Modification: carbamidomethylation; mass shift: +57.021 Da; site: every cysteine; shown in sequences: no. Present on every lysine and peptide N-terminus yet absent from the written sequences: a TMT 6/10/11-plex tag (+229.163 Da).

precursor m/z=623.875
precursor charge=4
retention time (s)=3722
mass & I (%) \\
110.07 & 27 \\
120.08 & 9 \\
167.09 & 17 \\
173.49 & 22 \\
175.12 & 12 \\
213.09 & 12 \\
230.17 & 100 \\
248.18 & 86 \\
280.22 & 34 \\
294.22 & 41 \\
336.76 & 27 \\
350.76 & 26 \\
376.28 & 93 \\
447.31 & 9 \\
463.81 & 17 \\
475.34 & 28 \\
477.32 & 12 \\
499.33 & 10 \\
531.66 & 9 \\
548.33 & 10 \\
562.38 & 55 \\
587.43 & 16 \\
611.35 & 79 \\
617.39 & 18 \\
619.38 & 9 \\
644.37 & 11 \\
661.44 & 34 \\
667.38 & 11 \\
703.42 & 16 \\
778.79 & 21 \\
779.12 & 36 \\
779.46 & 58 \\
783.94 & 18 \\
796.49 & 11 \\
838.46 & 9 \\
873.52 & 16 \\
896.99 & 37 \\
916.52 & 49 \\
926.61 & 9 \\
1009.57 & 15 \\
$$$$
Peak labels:
376.28: y(1) +K
475.34: y(2) +V
562.38: y(3) +S
661.44: y(4) +V
873.52: y(6) +PD
783.94: y(13)^2
896.99: y(15)^2 +PE
587.43: b(1) +K
294.22: b(1)^2
350.76: b(2)^2 +L
926.61: b(4) +PE
463.81: b(4)^2
499.33: b(5)^2 +A
916.52: b(13)^2
611.35: b(13)^3
644.37: b(14)^3 +V
1009.57: b(15)^2 +S
617.39: b(7)-NH3^2
619.38: precursor-H2O^4
213.09: int. PD
230.17: intact tag
Sequence: KLPEAPRPQGSPDVSVK (very strong)
Modifications: only the fixed ones | Elemental formula: C103[13C]12H193N26[15N]3O31 | Bond coverage: 9 of 16 | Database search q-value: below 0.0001 | Precursor neutral mass: 2491.471 Da | Order not fixed by the main ion series: P3-E4, P6-S11, P12-D13

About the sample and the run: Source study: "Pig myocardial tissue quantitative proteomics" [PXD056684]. Species: Sus scrofa domesticus. Sample details: strain: Large White; material: myocardial tissue. Digestion: trypsin. The mass spectrometer used was Orbitrap Fusion, with HCD as the fragmentation method.